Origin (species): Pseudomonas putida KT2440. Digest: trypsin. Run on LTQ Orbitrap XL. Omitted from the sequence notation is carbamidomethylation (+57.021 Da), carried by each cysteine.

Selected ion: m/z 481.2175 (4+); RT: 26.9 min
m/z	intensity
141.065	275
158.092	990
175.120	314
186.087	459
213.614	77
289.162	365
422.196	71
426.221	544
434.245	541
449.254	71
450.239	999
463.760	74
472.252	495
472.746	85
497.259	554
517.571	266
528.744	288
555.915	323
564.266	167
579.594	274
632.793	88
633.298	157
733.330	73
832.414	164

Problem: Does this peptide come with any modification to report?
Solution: Nope.

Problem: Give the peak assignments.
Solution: 175.120 -> y1; 289.162 -> y3; 426.221 -> y4; 213.614 -> y4 2+; 497.259 -> y5; 528.744 -> y11 2+; 564.266 -> y12 2+; 632.793 -> y13 2+; 422.196 -> y13 3+; 517.571 -> y16 3+; 555.915 -> y17 3+; 579.594 -> y18 3+; 186.087 -> b2; 158.092 -> a2

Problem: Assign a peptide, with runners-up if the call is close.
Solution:
- NAADASQHASGASEQAHGGR [99%]